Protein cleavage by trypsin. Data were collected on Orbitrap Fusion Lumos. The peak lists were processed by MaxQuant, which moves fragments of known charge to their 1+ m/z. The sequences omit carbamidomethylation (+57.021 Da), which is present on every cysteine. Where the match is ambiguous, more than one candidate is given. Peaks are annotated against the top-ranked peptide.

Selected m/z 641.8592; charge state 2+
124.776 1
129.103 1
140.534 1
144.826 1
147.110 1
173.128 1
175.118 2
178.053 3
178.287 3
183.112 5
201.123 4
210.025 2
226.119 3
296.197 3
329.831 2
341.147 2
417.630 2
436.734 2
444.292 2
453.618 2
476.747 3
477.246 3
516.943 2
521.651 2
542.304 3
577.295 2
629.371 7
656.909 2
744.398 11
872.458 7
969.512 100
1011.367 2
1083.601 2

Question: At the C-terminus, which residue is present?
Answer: Arginine [R].

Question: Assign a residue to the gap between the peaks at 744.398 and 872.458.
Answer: The two peaks differ by 128.060; this matches glutamine (Q), residue mass 128.059.

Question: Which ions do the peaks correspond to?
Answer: 173.13 [a2]; 175.12 [y1]; 183.11 [b2-H2O]; 201.12 [b2]; 226.12 [int PQ]; 296.20 [b3-H2O]; 341.15 [int PQD]; 436.73 [y8^2+]; 444.29 [y4]; 476.75 [y9-NH3^2+]; 477.25 [y9-NH3^2+ 13C]; 629.37 [y6]; 744.40 [y7]; 872.46 [y8]; 969.51 [y9]

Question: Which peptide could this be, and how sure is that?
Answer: VTIPQDGQGVIR, high

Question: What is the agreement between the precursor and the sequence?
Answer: Expected m/z 641.8593; deviation -0.2 ppm.

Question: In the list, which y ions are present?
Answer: y1, y4, y6, y7, y8 and y9.